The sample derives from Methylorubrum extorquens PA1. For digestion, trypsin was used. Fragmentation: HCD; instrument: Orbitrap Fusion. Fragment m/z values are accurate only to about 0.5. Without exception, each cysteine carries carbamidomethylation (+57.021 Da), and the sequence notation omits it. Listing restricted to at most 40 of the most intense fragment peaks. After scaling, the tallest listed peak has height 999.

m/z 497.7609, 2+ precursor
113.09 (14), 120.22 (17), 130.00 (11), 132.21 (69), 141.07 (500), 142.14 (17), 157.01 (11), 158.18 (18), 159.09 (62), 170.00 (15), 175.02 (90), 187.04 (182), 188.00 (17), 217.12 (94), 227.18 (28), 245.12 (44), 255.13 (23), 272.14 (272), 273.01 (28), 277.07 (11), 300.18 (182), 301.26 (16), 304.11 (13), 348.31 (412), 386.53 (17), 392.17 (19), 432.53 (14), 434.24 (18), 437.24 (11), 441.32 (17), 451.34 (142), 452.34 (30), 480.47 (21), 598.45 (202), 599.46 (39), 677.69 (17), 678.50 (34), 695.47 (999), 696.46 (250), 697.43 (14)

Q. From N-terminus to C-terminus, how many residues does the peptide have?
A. It has 7 residues.

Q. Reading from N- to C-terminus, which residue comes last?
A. Arginine, R.

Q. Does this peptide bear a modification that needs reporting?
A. Modifications to report: none.

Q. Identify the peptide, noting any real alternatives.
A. LWPFFER (high)

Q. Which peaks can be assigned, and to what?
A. Imm-W (159.09), y1 (175.02), a2 (272.14), b2 (300.18), y5²⁺ (348.31), y3 (451.34), y3 iso1 (452.34), y4 (598.45), y4 iso1 (599.46), y5-NH3 (678.50), y5 (695.47), y5 iso1 (696.46)

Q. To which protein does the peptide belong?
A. 2,3-bisphosphoglycerate-dependent phosphoglycerate mutase (gpmA, A0A1S1P7B1), residues 138 to 144.

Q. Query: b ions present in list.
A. b2.